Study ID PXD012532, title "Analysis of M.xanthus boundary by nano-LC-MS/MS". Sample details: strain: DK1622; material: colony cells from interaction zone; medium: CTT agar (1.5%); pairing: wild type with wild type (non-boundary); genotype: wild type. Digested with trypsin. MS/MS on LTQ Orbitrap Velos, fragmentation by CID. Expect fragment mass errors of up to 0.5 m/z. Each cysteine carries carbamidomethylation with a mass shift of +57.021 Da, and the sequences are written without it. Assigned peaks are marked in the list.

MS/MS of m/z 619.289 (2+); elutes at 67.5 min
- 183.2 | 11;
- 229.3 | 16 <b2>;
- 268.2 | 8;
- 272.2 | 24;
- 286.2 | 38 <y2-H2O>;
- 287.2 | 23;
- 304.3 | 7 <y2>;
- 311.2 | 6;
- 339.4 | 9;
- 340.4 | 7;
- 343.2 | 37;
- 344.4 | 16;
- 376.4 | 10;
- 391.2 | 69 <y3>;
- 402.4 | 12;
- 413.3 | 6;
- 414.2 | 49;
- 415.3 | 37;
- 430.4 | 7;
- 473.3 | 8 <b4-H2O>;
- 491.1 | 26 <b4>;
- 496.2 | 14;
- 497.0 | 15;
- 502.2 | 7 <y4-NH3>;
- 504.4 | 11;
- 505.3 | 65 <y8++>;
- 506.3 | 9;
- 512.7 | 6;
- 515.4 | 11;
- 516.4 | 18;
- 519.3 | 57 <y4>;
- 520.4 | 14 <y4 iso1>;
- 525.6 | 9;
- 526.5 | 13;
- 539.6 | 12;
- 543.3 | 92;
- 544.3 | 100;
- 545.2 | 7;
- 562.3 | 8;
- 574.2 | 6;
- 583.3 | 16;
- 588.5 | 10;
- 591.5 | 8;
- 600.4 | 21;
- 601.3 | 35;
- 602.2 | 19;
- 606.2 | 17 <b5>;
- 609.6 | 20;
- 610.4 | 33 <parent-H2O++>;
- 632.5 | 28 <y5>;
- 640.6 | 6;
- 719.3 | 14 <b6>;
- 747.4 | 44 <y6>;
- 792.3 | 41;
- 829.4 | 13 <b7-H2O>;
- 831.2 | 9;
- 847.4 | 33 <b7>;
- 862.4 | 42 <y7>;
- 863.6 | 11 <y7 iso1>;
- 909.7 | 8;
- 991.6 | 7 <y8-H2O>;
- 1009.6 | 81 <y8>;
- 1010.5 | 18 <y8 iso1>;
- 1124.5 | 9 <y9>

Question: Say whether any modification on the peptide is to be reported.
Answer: No reportable modification.

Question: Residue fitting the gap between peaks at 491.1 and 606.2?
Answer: The observed gap, 115.1, agrees with the residue mass of aspartate (D), 115.0.

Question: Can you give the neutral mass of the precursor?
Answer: By the relation M = (m/z − 1.00728) × 2, M is 1236.563 Da.

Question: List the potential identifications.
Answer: LDFDDLQSER, 0.99

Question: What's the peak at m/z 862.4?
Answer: m/z: 862.4 | Ion: y7 | Description: the last 7 residues (DDLQSER), charge 1+

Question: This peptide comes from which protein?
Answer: Oxidoreductase, short chain dehydrogenase/reductase family (MXAN_0865, Q1DDZ7), residues 147 to 156.